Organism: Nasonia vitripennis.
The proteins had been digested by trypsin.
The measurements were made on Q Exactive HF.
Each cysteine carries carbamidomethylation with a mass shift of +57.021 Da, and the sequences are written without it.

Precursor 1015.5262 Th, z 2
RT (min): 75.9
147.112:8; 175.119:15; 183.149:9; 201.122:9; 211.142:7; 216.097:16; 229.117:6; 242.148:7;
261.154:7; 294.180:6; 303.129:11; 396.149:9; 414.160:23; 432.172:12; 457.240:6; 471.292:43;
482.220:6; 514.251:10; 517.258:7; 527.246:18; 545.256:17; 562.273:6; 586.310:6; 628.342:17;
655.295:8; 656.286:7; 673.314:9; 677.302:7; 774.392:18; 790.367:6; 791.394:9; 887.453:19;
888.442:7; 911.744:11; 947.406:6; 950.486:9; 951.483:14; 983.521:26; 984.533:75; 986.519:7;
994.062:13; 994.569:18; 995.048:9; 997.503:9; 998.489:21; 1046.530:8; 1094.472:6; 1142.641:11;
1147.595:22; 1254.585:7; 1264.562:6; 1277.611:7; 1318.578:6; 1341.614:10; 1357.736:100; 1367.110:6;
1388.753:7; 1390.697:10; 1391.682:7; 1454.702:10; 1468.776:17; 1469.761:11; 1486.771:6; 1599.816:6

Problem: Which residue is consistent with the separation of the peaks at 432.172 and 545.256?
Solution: A gap of 113.084 fits leucine or isoleucine (L/I), residue mass 113.084.

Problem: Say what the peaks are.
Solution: 147.112: y1, 261.154: y2, 471.292: y4, 774.392: y7, 984.533: y9, 1147.595: y10, 1357.736: y12, 432.172: b4, 545.256: b5, 673.314: b6, 1468.776: y13-NH3, 414.160: b4-H2O, 527.246: b5-H2O, 656.286: b6-NH3, 517.258: a5, 183.149: int PL-CO, 201.122: int IS, 211.142: int PL, 216.097: int SQ, 242.148: int QL, 303.129: int SSQ, 457.240: int SQLQ, 514.251: int PISTD

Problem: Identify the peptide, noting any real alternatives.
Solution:
1. ESSQLQPLYPISTDPLNK: 0.99

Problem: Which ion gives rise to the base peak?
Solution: For m/z 1357.736, the assignment is y12: the last 12 residues (PLYPISTDPLNK), charge 1+.

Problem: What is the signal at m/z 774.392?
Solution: At m/z 774.392 the ion is y7, which denotes the last 7 residues (STDPLNK), charge 1+.

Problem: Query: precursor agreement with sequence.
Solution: The calculated value is m/z 1015.5257, and the resulting error is +0.5 ppm.